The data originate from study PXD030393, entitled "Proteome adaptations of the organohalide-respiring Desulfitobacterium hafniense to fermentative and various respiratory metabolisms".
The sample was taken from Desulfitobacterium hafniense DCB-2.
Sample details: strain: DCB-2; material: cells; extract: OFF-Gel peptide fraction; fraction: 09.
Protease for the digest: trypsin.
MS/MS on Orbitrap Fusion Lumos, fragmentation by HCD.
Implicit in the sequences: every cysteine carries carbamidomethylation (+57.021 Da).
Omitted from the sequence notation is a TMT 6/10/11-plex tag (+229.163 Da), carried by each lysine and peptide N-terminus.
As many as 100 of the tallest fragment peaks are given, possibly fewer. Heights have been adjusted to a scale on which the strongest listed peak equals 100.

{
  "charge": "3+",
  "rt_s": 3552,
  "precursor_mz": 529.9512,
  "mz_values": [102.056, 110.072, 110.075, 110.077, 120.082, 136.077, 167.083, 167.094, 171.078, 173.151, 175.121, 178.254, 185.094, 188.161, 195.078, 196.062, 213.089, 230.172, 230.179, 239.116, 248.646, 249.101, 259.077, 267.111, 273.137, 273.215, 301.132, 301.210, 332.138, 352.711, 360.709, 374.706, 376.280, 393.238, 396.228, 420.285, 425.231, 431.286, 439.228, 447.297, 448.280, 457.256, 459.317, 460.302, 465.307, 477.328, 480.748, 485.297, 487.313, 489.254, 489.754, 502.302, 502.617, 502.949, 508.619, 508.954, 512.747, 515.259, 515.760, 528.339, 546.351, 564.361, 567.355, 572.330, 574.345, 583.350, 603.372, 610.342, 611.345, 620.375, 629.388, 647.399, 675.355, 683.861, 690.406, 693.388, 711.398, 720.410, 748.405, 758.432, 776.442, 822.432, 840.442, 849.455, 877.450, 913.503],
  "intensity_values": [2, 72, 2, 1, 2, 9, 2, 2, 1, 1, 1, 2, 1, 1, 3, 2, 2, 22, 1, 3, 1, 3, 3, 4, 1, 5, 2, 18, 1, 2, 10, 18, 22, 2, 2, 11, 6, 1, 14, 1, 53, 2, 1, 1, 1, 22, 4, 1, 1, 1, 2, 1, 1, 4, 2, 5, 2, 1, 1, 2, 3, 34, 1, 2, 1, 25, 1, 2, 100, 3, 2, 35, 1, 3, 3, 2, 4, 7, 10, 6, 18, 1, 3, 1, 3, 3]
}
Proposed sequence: AFYHEM(ox)STK [near certain, 99%]
Elemental formula: C66[13C]8H112N14[15N]2O20S; Monoisotopic mass: 1586.8169 Da; Matched intensity: 84%; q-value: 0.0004; Source protein: Glycolate oxidase iron-sulfur subunit (Dhaf_4384, B8FVI7); Species: Desulfitobacterium hafniense; Cleavage: one end was not made by the enzyme
Fragment assignments: 376.280 y1 | 477.328 y2 | 564.361 y3 | 711.398 y4 | 840.442 y5 | 489.254 y6²⁺ | 301.210 b1 | 448.280 b2 | 611.345 b3 | 748.405 b4 | 374.706 b4²⁺ | 877.450 b5 | 439.228 b5²⁺ | 512.747 b6²⁺ | 459.317 y2-H2O | 460.302 y2-NH3 | 546.351 y3-H2O | 647.399 y4-CH4SO | 693.388 y4-H2O | 776.442 y5-CH4SO | 822.432 y5-H2O | 913.503 y6-CH4SO | 457.256 y6-CH4SO²⁺ | 273.215 a1 | 420.285 a2 | 583.350 a3 | 720.410 a4 | 849.455 a5 | 508.619 precursor-CH4SO³⁺ | 239.116 internal HE-CO | 249.101 internal HE-H2O | 267.111 internal HE | 273.137 internal YH-CO | 301.132 internal YH | 102.056 immonium E | 110.072 immonium H | 120.082 immonium F | 136.077 immonium Y | 230.172 cleaved tag